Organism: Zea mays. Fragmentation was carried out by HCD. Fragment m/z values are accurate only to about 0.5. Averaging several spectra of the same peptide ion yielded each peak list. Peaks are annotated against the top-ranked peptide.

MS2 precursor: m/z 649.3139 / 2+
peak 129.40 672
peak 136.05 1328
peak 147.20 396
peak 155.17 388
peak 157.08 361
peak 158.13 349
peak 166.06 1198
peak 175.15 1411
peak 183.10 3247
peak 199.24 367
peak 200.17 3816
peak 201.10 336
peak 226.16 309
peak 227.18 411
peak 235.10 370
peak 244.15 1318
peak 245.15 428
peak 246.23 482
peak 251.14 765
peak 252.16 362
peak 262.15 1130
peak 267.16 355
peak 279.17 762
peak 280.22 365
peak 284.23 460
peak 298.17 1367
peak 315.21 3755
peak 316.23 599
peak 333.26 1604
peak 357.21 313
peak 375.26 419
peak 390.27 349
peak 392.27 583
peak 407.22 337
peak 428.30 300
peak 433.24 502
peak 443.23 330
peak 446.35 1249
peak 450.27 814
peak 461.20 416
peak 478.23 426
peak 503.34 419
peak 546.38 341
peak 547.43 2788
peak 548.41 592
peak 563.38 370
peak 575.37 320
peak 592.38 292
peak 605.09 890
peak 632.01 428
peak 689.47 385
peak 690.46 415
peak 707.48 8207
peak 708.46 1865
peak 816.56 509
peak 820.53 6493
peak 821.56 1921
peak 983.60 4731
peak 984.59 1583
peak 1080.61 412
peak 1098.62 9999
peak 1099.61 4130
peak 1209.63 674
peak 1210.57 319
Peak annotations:
175.15	y1
262.15	y2
333.26	y3
446.35	y4
547.43	y5
707.48	y6
820.53	y7
983.60	y8
1098.62	y9
200.17	b2
315.21	b3
478.23	b4
244.15	y2-H2O
428.30	y4-H2O
689.47	y6-H2O
690.46	y6-NH3
1080.61	y9-H2O
1209.63	y10-NH3
605.09	y10-H2O^2
183.10	b2-NH3
298.17	b3-NH3
461.20	b4-NH3
450.27	a4
563.38	a5
136.05	imm Y
548.41	y5 isotope
708.46	y6 isotope
821.56	y7 isotope
984.59	y8 isotope
1099.61	y9 isotope
1210.57	y10-NH3 isotope
Call: AQDYLC[+57.0215]TLASR
Assignment confidence: firm
Chemical formula: C54H88N16O19S; Calculated mass: 1296.6132 Da; Intensity explained: 82%; Bonds covered: 9 of 10; Residues whose order the peaks leave open: A1-Q2